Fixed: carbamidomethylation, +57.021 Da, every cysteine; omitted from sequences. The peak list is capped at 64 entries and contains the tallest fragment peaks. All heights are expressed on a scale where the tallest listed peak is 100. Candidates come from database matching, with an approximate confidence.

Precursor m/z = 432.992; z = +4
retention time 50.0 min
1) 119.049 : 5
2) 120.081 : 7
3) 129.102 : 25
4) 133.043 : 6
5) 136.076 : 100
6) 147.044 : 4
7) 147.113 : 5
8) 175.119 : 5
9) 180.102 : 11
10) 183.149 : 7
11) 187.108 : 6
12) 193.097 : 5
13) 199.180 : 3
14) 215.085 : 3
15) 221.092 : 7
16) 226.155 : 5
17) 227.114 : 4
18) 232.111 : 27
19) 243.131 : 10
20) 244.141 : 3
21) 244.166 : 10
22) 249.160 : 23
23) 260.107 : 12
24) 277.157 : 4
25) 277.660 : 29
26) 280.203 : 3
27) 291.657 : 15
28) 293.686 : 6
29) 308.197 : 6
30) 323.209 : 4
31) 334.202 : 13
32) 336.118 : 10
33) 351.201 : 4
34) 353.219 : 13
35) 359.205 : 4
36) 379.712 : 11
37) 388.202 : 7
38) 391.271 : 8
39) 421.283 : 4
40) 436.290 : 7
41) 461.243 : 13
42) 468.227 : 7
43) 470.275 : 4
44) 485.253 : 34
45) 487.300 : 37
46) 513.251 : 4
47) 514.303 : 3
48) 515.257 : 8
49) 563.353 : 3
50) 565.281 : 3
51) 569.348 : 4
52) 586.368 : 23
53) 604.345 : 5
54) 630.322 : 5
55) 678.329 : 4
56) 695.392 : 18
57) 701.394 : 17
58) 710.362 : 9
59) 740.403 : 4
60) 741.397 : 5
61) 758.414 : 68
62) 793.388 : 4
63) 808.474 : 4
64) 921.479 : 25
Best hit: CVKPPIIYGDVSRPK
How sure: 99%
Could also be: -
Modified residues: only the fixed ones
Share of listed intensity explained: 78%
Bonds covered: 12 of 14
Neutral mass: 1727.939 Da
Order not shown by the fragments: C1-V2, S12-R13
Fragment annotation:
136.076,Y immonium
758.414,y(7)
487.300,y(4)
485.253,b(4)
232.111,a(2)
921.479,y(8)
129.102,y(1)-18
586.368,y(5)
249.160,IY-28 internal
695.392,b(6)
701.394,y(6)
291.657,b(5)(2+)
461.243,y(8)(2+)
260.107,b(2)
379.712,y(7)(2+)
244.166,y(2)
336.118,YGD internal
243.131,b(4)(2+)
468.227,b(4)-17
436.290,KPPI internal
388.202,b(3)
221.092,YG internal
133.043,a(1)
293.686,y(5)(2+)
187.108,VS internal
308.197,PPI internal
193.097,YG-28 internal
741.397,y(7)-17
147.113,y(1)
226.155,y(2)-18
277.157,IY internal
421.283,PPII internal
740.403,y(7)-18
808.474,b(7)
351.201,y(6)(2+)
323.209,KPP internal
470.275,y(4)-17
569.348,y(5)-17
244.141,SR internal
565.281,b(5)-17

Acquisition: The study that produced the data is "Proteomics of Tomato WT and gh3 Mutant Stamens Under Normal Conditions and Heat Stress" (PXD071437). The sample comes from Solanum lycopersicum. Sample details: strain: Micro-Tom; material: stamens from 10 mm floral buds. Protein digestion was performed with trypsin. The spectra were recorded on Q Exactive.